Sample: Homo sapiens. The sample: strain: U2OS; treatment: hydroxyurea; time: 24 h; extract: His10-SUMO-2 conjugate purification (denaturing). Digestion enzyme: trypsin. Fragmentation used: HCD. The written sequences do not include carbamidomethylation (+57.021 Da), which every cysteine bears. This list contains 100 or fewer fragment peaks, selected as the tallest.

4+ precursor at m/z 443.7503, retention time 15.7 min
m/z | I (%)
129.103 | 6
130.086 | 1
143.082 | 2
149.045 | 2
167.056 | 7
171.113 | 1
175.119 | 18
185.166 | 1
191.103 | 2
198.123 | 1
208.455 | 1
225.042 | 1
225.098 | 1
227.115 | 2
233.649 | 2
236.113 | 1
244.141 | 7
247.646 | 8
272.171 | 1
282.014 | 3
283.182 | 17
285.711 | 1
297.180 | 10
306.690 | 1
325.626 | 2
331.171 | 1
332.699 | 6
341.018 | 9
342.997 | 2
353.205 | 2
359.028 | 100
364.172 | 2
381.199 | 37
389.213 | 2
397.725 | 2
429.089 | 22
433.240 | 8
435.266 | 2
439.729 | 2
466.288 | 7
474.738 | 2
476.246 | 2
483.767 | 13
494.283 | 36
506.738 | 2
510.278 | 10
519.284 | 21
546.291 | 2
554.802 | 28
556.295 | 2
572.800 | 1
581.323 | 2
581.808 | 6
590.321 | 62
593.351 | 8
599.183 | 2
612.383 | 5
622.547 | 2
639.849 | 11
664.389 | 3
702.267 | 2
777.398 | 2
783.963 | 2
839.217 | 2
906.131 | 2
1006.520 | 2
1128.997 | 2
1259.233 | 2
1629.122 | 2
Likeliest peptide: SRHLVAAATAQRPTHR
Confidence: confident, 99%
Modified residues: none
Chemical formula: C74H126N30O21
Theoretical neutral mass: 1770.9714 Da
Error: +0.4 ppm
Matched intensity: 58%
Cleavages seen: 11 of 15
Protein: KAT8 regulatory NSL complex subunit 1 (KANSL1, Q7Z3B3)
Location: 1090-1105
Species: Homo sapiens
Peak identities:
| m/z | ion |
|---|---|
| 143.082 | int AA |
| 171.113 | int VA |
| 175.119 | y1 |
| 191.103 | b3++ |
| 227.115 | b2-NH3 |
| 244.141 | b2 |
| 247.646 | b4++ |
| 297.180 | b5++ |
| 332.699 | b6++ |
| 353.205 | a3 |
| 364.172 | b3-NH3 |
| 381.199 | b3 |
| 389.213 | y6-NH3++ |
| 397.725 | y6++ |
| 433.240 | y7++ |
| 466.288 | a4 |
| 483.767 | y8++ |
| 494.283 | b4 |
| 510.278 | y4 |
| 519.284 | y9++ |
| 546.291 | y10-NH3++ |
| 554.802 | y10++ |
| 581.808 | y11-NH3++ |
| 590.321 | y11++ |
| 593.351 | b5 |
| 639.849 | y12++ |
| 664.389 | b6 |